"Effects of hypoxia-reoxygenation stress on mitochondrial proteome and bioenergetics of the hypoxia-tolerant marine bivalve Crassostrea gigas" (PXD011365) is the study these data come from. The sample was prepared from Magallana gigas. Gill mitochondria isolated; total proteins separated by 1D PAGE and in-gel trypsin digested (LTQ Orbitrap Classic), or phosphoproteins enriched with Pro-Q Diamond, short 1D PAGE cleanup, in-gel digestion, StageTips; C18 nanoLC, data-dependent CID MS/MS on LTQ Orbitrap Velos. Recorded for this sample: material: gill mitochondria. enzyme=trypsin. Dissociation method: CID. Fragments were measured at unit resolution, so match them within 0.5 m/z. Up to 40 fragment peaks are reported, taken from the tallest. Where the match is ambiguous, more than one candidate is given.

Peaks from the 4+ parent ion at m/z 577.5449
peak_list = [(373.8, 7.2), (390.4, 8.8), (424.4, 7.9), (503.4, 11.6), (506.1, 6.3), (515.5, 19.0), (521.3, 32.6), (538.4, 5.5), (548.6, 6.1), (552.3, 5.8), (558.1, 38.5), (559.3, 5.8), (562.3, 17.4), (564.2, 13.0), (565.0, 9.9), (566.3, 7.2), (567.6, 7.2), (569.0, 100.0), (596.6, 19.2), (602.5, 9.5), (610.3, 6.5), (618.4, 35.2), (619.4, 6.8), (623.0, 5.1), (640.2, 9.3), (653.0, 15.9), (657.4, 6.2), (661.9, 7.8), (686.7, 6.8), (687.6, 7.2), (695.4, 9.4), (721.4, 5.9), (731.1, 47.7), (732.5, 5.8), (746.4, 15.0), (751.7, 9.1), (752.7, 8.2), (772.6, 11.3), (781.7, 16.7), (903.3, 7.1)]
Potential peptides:
1. WFKGDKVIQDATATQDINEK - 99%
Mods: none | Elemental formula: C102H159N27O34 | Theoretical neutral mass: 2306.1543 Da | Explained intensity: 41% | Bonds covered: 6 of 19 | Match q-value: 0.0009
Fragment matches: 373.8 y_6++, 390.4 y_3, 503.4 y_4, 521.3 b_14+++, 564.2 b_15+++, 602.5 b_16+++, 618.4 y_5, 619.4 y_5 isotope, 640.2 b_17+++, 695.4 b_12++, 731.1 b_13++, 746.4 y_6, 772.6 b_14-H2O++, 781.7 b_14++, 903.3 b_16++